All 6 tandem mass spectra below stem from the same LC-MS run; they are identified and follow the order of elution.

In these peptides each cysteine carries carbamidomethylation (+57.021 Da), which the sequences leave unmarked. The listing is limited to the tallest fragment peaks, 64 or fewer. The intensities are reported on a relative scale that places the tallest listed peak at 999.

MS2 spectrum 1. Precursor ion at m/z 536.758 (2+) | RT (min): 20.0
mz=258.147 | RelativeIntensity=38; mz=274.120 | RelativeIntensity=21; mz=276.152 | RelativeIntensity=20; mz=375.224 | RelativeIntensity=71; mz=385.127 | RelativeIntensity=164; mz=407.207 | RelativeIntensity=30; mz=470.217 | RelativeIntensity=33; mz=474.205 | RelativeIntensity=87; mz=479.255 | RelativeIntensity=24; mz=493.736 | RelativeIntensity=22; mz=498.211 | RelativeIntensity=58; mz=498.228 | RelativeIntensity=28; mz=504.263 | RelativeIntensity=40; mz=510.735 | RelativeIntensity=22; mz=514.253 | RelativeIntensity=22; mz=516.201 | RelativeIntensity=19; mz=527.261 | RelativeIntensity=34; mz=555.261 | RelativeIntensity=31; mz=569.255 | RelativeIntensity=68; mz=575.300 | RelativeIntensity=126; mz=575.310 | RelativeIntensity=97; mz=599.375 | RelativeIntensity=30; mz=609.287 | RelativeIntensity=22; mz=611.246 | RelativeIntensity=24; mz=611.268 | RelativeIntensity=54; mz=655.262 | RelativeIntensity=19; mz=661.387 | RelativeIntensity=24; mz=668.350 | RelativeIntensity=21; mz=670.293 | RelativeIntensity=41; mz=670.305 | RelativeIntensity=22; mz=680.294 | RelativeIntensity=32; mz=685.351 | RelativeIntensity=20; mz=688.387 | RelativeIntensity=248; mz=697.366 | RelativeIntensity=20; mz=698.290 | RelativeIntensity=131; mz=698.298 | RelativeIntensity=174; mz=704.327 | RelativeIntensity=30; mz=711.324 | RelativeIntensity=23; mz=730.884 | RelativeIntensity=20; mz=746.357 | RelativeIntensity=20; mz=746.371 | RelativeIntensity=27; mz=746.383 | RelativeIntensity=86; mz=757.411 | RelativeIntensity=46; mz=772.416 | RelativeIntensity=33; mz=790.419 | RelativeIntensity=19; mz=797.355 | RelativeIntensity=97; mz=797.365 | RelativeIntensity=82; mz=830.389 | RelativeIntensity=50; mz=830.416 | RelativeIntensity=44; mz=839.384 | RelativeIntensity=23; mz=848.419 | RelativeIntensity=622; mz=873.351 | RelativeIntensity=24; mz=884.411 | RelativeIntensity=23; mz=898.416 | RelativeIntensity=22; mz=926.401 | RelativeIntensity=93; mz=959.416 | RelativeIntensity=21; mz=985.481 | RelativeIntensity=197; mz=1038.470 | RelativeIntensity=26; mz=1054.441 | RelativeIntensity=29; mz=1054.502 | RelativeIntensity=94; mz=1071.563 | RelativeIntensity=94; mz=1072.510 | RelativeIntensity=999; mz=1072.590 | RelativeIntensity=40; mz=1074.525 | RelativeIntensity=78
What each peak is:
276.152  y2
375.224  y3
504.263  y4
575.300  y5
688.387  y6
848.419  y7
985.481  y8
385.127  b3
498.211  b4
569.255  b5
698.290  b6
797.365  b7
926.401  b8
258.147  y2-H2O
830.416  y7-H2O
680.294  b6-H2O
470.217  a4
670.293  a6
1072.510  prec
274.120  internal CI
Top hit: SHCIAEVEK
Est. probability: 0.99
Close rivals: nothing close
Elemental formula: C44H73N13O16S
Monoisotopic mass: 1071.5019 Da
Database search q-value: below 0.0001
Protein's organism: Bos taurus
Measured neutral mass: 1071.501 Da

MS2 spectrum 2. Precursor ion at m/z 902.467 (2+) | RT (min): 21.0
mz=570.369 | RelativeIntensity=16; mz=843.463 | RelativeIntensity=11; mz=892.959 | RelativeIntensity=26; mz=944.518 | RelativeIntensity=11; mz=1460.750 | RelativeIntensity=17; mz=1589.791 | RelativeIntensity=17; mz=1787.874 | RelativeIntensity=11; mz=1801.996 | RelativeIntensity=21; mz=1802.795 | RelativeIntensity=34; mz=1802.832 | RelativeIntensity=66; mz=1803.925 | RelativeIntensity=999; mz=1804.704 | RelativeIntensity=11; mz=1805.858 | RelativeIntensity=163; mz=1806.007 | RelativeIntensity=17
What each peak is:
570.369  y5
843.463  y8
944.518  y9
1460.750  y13
1589.791  y14
1803.925  prec
Top hit: TIEEVCKTGTDKPAVR
Est. probability: 0.90
Close rivals: nothing close
Elemental formula: C75H130N22O27S
Monoisotopic mass: 1802.9196 Da
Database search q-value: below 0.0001
Measured neutral mass: 1802.919 Da

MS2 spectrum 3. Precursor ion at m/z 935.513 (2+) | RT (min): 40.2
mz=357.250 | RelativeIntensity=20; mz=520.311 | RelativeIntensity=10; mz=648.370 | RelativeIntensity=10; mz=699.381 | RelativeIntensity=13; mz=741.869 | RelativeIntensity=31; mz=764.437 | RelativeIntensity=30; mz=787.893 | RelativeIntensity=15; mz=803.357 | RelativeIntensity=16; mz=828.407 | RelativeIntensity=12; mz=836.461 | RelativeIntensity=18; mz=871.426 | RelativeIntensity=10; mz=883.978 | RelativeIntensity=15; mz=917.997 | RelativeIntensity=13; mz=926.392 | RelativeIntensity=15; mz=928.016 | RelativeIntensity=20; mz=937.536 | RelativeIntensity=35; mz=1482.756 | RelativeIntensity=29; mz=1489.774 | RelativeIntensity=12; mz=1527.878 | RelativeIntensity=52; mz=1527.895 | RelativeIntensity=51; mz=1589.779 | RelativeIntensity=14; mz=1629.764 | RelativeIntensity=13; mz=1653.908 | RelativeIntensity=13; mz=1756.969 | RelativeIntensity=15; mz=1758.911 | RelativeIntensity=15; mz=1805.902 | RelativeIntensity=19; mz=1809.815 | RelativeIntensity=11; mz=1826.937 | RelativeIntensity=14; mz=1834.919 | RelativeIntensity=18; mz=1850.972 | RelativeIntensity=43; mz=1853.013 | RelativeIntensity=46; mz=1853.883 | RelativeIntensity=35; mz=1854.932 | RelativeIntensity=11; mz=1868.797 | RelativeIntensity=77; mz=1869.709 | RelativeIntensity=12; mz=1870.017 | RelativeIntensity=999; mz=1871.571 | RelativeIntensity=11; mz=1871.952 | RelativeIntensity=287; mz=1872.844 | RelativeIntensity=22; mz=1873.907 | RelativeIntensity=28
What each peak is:
357.250  y3
520.311  y4
648.370  y5
1527.878  y13
764.437  y13 2+
Top hit: NNNPIEIDKAIQYPIK
Est. probability: 0.90
Close rivals: nothing close
Elemental formula: C84H136N22O26
Monoisotopic mass: 1868.9996 Da
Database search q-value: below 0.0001
Protein's organism: Chryseobacterium nematophagum
Measured neutral mass: 1869.011 Da

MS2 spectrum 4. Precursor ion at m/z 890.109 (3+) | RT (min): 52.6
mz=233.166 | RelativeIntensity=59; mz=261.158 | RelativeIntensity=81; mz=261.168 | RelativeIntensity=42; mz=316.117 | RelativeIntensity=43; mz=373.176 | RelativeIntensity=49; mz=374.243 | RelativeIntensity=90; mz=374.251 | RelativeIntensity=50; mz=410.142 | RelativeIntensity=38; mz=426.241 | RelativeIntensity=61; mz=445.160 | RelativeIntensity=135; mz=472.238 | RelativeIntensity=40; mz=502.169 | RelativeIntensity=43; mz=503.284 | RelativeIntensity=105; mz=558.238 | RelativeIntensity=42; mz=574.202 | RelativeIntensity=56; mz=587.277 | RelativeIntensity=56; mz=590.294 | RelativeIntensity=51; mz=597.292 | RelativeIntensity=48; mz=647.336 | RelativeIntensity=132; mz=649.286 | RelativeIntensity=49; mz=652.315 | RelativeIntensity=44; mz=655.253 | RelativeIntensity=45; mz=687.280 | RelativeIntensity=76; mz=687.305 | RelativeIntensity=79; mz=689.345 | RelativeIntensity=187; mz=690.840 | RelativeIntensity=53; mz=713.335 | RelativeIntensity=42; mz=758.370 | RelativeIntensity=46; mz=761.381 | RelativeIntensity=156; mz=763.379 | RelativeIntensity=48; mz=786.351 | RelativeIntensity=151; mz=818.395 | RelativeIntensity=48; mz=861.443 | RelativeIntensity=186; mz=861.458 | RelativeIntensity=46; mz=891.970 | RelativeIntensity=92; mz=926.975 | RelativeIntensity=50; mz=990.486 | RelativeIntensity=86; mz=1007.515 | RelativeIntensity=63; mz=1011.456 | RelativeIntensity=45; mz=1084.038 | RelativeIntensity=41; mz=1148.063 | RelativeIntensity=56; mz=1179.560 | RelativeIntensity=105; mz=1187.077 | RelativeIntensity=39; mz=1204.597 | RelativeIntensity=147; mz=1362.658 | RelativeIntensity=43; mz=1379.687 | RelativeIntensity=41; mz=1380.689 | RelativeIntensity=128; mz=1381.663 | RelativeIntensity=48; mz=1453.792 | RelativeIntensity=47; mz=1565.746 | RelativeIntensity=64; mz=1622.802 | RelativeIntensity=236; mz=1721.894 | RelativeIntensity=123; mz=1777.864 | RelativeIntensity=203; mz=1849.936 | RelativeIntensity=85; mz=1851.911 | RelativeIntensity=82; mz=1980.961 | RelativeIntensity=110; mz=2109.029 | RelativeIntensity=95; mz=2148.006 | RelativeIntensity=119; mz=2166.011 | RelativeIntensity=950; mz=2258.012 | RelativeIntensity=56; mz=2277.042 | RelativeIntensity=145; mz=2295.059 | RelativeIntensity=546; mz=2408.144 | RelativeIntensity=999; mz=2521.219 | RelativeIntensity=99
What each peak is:
647.336  y5
761.381  y6
1007.515  y8
1179.560  y10
590.294  y10 2+
1379.687  y12
1622.802  y15
1721.894  y16
861.443  y16 2+
990.486  y18 2+
2109.029  y19
2166.011  y20
2295.059  y21
2408.144  y22
1204.597  y22 2+
2521.219  y23
261.158  b2
374.243  b3
503.284  b4
689.345  b6
818.395  b7
1362.658  y12-NH3
2148.006  y20-H2O
2277.042  y21-H2O
233.166  a2
316.117  internal EGE
445.160  internal EGEE
Top hit: FILEGEEEVGSVSLGDFVNENKEK
Est. probability: 0.99
Close rivals: nothing close
Elemental formula: C117H182N28O43
Monoisotopic mass: 2667.2916 Da
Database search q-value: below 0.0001
Measured neutral mass: 2667.305 Da

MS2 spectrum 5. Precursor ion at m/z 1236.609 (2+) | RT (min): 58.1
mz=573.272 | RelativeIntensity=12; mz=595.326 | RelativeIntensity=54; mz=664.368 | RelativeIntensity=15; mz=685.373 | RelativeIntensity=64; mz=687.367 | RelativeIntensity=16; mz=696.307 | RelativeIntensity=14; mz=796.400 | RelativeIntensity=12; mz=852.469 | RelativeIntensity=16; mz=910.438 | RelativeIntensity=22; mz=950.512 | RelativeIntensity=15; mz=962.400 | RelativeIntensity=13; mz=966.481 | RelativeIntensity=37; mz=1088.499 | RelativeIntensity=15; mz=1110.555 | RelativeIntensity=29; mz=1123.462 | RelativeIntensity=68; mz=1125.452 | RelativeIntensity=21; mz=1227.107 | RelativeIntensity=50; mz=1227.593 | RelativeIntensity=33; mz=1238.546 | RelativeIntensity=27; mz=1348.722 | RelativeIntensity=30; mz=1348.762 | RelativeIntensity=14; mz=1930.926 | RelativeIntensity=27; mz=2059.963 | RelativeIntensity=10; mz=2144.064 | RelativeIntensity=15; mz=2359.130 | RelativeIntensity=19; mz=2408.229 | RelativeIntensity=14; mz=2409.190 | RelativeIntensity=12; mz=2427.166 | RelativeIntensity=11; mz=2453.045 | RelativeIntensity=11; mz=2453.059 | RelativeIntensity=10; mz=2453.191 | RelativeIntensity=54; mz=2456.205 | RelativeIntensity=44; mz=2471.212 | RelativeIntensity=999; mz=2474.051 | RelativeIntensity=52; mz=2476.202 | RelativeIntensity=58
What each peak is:
595.326  y5
796.400  y7
910.438  y8
1110.555  y10
1930.926  y17
2059.963  y18
2359.130  y21
1227.593  prec-H2O 2+
Top hit: LAIDEPTLNM(ox)TFSINNSPFFGK
Est. probability: 0.90
Close rivals: nothing close
Elemental formula: C112H170N26O35S
Monoisotopic mass: 2471.2043 Da
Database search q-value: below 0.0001
Protein's organism: Chryseobacterium nematophagum
Measured neutral mass: 2471.203 Da

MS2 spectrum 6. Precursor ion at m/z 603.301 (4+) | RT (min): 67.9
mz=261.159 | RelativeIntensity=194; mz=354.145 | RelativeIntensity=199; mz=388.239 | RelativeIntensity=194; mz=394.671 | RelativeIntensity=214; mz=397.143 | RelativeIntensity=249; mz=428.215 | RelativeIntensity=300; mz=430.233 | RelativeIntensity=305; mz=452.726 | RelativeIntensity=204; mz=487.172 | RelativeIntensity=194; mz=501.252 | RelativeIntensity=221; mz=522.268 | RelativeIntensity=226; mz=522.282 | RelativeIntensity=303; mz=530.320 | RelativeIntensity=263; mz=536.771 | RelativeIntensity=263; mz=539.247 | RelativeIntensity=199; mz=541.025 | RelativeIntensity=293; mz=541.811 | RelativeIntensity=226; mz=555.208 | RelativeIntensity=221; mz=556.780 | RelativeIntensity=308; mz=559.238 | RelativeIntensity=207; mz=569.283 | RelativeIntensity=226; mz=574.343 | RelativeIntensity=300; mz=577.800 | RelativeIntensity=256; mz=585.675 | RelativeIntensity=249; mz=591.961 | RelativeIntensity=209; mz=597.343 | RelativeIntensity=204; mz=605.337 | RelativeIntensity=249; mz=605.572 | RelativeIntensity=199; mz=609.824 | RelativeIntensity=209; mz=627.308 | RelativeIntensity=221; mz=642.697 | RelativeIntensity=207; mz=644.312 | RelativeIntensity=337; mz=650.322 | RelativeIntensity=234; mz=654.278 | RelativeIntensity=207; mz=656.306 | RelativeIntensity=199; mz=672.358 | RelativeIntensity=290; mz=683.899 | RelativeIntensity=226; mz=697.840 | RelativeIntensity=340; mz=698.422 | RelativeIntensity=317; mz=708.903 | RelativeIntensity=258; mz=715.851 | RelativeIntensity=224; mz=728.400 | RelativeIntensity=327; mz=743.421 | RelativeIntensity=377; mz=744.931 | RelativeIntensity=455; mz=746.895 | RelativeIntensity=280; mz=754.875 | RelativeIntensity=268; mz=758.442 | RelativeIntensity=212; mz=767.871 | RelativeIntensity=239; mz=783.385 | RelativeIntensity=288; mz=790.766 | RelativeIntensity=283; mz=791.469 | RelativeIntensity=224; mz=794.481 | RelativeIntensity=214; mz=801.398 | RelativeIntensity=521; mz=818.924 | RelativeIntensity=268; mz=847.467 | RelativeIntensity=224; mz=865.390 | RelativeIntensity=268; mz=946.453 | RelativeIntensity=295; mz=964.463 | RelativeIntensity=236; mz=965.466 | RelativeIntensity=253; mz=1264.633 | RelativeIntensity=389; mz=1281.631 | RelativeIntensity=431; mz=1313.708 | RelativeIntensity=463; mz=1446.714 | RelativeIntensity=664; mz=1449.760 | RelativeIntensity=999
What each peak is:
261.159  y2
743.421  y6
522.268  y9 2+
650.322  y11 2+
1446.714  y12
672.358  b6
801.398  b7
964.463  b8
1281.631  y11-H2O
783.385  b7-H2O
946.453  b8-H2O
767.871  b13-H2O 2+
555.208  internal DEYF
965.466  b8 M+1
Top hit: VKSELDEYFQQNADVHFVNK
Est. probability: 0.90
Close rivals: nothing close
Elemental formula: C108H160N28O35
Monoisotopic mass: 2409.1601 Da
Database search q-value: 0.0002
Protein's organism: Chryseobacterium nematophagum
Measured neutral mass: 2409.175 Da

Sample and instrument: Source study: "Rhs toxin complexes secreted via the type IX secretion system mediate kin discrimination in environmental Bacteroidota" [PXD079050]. Sample: Chryseobacterium nematophagum. Proteins were cut into peptides with trypsin. Tandem mass spectra were obtained on timsTOF HT.